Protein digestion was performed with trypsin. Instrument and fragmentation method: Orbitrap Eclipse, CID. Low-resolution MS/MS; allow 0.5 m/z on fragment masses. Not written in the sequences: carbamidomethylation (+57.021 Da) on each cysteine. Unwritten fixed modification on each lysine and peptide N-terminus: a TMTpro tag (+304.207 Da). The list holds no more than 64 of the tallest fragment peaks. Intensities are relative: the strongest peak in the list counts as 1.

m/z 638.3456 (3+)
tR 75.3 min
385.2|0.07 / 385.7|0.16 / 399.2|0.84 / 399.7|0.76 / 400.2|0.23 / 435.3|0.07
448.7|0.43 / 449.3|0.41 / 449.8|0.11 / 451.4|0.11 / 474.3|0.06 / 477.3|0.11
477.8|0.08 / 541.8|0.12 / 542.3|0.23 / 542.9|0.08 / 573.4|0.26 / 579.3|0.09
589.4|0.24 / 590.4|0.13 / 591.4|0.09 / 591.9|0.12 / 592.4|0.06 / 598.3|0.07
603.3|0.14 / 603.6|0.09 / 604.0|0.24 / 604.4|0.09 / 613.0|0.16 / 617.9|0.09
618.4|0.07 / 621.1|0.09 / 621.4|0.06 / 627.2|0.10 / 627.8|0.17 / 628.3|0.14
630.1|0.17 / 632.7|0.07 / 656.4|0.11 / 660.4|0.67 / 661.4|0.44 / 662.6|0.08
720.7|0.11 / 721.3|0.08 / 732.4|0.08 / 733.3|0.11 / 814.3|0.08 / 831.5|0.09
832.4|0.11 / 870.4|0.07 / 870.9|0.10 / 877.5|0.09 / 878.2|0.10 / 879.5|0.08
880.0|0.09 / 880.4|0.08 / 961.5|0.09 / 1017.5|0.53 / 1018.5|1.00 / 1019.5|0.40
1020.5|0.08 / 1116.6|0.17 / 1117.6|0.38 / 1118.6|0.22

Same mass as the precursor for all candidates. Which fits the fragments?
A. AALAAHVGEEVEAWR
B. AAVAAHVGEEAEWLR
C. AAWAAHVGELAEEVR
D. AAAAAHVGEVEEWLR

Option D. The counts of b and y ions that match are 3 for A, 5 for B, 3 for C and 17 for D.

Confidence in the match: 0.99
Fragment annotation:
399.2 b6^2+
660.4 b5
1017.5 y8
448.7 b7^2+
589.4 b4
1116.6 y9
603.3 y4
541.8 b9^2+
477.3 b8^2+
831.5 y6
732.4 y5
814.3 y6-17
618.4 y10-18^2+
632.7 prec-18^3+
474.3 y3